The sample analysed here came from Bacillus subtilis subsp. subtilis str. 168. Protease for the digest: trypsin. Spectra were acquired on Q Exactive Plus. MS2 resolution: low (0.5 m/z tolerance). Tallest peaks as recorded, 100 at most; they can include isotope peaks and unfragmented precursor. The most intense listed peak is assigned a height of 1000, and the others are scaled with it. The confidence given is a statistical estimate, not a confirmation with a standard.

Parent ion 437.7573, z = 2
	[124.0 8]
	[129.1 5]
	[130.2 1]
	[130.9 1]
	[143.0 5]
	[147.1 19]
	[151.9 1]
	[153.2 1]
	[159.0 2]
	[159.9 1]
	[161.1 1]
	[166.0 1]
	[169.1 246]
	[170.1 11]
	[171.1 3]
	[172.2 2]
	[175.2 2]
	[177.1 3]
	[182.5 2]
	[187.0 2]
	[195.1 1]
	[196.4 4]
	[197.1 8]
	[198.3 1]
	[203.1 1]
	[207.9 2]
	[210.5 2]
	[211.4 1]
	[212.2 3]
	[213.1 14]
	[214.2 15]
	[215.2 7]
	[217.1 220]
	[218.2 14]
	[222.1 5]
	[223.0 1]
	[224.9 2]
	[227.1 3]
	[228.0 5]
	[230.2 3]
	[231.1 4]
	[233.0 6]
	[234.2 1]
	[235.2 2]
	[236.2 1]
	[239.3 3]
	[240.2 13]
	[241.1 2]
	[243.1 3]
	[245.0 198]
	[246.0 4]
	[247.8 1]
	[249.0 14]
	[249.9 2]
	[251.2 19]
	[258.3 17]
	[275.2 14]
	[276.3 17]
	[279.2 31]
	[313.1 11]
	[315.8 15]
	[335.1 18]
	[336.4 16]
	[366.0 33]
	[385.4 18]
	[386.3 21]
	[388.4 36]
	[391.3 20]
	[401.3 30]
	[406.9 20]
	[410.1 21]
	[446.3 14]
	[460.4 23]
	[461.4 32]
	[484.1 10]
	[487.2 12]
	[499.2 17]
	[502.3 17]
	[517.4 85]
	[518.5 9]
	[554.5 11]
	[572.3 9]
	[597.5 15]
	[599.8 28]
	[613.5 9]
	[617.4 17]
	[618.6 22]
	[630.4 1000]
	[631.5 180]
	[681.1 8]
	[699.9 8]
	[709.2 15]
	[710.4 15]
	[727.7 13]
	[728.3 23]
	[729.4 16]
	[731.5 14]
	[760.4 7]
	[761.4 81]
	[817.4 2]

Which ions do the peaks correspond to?
388.4 → y3 +LQK
517.4 → y4 +E
630.4 → y5 +I
761.4 → y6 +M
245.0 → b2 +LM
728.3 → b6
217.1 → a2
518.5 → y4 isotope
631.5 → y5 isotope

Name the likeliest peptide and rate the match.
1) LMIELQK (0.99)

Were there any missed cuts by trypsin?
It has none.

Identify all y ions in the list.
y3, y4, y5 and y6.